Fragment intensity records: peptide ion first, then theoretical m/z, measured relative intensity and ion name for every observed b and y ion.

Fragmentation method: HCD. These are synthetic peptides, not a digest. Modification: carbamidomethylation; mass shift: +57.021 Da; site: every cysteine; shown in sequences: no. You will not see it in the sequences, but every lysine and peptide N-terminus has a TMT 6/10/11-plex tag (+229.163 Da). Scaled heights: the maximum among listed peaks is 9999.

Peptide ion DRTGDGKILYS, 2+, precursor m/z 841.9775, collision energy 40
269.113 300 [y2]
345.197 2099 [b1]
387.701 400 [b5^2]
501.298 1300 [b2]
594.841 4399 [b7^2]
651.383 2900 [b8^2]
659.367 500 [b4]
669.883 1500 [y10^2]
707.925 2300 [b9^2]
774.394 9999 [b5]
789.456 700 [b10^2]
831.416 1000 [b6]
909.561 2400 [y6]
1081.609 400 [y8]
1182.657 700 [y9]

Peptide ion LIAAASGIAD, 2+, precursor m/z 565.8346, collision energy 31
134.045 800 [y1]
205.082 2199 [y2]
343.254 1700 [b1]
456.338 400 [b2]
527.375 700 [b3]
598.413 1899 [b4]
669.450 1500 [b5]
756.482 900 [b6]
813.503 9999 [b7]
926.587 1600 [b8]

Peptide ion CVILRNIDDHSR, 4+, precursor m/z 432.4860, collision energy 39
175.119 7299 [y1]
200.109 4499 [y3^2]
257.622 3798 [y4^2]
262.151 9999 [y2]
315.136 300 [y5^2]
390.201 6801 [b1]
399.210 6801 [y3]
436.273 3401 [b5^2]
489.269 5297 [b2]
493.294 4499 [b6^2]
514.237 2500 [y4]
549.836 700 [b7^2]
563.292 1100 [y9^2]
602.353 2400 [b3]
607.350 3999 [b8^2]
619.834 700 [y10^2]
629.264 1999 [y5]
664.863 2700 [b9^2]
669.368 300 [y11^2]
715.437 700 [b4]
742.348 400 [y6]
856.391 400 [y7]

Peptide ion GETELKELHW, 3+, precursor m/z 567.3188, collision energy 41
205.097 300 [y1]
287.192 300 [b1]
342.156 1400 [y2]
416.234 1000 [b2]
455.240 100 [y3]
517.282 1100 [b3]
558.837 5400 [b6^2]
623.358 9999 [b7^2]
646.325 3701 [b4]
679.900 1300 [b8^2]
759.409 1100 [b5]
941.541 100 [y5]

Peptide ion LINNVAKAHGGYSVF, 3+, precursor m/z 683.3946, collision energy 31
166.086 200 [y1]
265.155 100 [y2]
606.397 500 [b7^2]
641.916 600 [b8^2]
684.424 9999 [b4]
710.445 500 [b9^2]
848.999 100 [b12^2]

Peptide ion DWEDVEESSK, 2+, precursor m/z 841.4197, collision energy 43
345.197 9999 [b1]
376.276 1500 [y1]
463.308 900 [y2]
531.276 1200 [b2]
550.340 1000 [y3]
660.319 1300 [b3]
679.382 300 [y4]
775.346 4599 [b4]
808.425 200 [y5]
874.414 400 [b5]
907.493 200 [y6]
1003.457 400 [b6]
1022.520 100 [y7]

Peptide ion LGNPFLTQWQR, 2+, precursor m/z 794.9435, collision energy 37
175.119 4499 [y1]
303.178 900 [y2]
343.254 5200 [b1]
400.276 3601 [b2]
489.257 1300 [y3]
514.319 9999 [b3]
538.288 100 [y8^2]
611.371 800 [b4]
617.315 1000 [y4]
718.363 1899 [y5]
758.440 4299 [b5]
831.447 1500 [y6]
871.524 3501 [b6]
972.572 2199 [b7]
978.516 1000 [y7]
1075.568 7797 [y8]
1100.630 2400 [b8]
1189.611 1400 [y9]
1246.633 6498 [y10]
1286.709 500 [b9]
1414.768 1800 [b10]